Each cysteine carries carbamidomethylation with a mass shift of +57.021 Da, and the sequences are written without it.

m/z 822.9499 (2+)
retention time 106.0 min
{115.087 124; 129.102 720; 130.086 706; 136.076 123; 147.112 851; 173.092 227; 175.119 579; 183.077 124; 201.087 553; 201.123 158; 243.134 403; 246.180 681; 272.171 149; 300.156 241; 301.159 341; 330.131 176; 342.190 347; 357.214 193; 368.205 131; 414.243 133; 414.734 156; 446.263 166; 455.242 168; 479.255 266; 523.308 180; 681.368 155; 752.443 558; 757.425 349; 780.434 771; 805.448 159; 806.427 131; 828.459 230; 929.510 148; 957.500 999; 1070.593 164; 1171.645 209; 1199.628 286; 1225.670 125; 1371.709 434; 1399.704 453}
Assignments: y1 at 147.112 | y2 at 246.180 | y4 at 446.263 | b3 at 301.159 | b4 at 414.243 | b7 at 757.425 | b8 at 828.459 | b8²⁺ at 414.734 | b9 at 957.500 | b9²⁺ at 479.255 | b10 at 1070.593 | b11 at 1199.628 | b13 at 1399.704 | y1-H2O at 129.102 | y1-NH3 at 130.086 | y3-H2O at 357.214 | a9 at 929.510 | a13 at 1371.709 | internal-EA-CO at 173.092 | internal-EA-H2O at 183.077 | internal-EA at 201.087 | internal-SI at 201.123 | internal-EL at 243.134 | internal-AEV at 300.156 | internal-EAE at 330.131
Top candidate: RGSILTEAELEAEVK [0.99]
Mods: none; Chemical formula: C70H121N19O26; Calculated mass: 1643.8730 Da; Precursor error: +7.4 ppm; Bonds covered: 9 of 14; Protein match: Ion transport domain-containing protein (CHLRE_10g434600v5, A0A2K3DA34); Position in protein: 1833-1847; Residues the ladder does not order: R1-S3, L5-E7, A12-E13

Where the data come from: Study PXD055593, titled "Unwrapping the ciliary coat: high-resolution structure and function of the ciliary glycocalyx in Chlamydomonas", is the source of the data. The specimen is from Chlamydomonas reinhardtii. Conditions of this sample: strain: M32; genotype: wild type; material: isolated cilia. Digestion of the proteins employed trypsin. The mass spectrometer used was Q Exactive HF, with HCD as the fragmentation method.